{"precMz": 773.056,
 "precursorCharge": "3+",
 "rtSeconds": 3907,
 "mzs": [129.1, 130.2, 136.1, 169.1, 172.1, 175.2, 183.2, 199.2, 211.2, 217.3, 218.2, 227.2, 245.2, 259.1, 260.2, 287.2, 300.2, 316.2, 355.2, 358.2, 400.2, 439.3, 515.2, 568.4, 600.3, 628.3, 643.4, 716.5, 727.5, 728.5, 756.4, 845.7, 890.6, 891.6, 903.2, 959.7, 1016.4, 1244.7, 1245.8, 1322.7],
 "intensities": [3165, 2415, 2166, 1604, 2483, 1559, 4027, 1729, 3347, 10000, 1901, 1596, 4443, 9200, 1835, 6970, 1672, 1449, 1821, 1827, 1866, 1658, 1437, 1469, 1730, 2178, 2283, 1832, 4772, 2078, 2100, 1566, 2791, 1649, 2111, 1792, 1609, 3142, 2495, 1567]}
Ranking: {"(+26.02)-EMLLDAMENPEKYPQLTIR": "high"}
Calculated mass: 2316.1494 Da; Matched intensity: 46%; Bonds covered: 8 of 18; From protein: Formate acetyltransferase 1 (pflB, P09373); Position in protein: 714-732
Marked peaks: a2 at 259.1, b2 at 287.2, y6 at 727.5, y10 at 1244.7, y7 at 890.6, y10 iso1 at 1245.8, b5 at 628.3, Y immonium at 136.1, y15(2+) at 903.2, y6 iso1 at 728.5, b3 at 400.2, y16(2+) at 959.7, a5 at 600.3, y7 iso1 at 891.6, y17(2+) at 1016.4, y14(2+) at 845.7, y1 at 175.2

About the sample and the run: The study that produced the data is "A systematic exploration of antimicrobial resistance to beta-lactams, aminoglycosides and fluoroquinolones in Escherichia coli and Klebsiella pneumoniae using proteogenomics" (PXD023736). Organism of origin: Escherichia coli. Experimental condition: material: cell pellet; medium: Mueller-Hinton II broth; time: overnight culture. Digested with trypsin. Run on Orbitrap Fusion Lumos, fragmented with HCD. The fragment scans are low resolution (about ±0.5 m/z).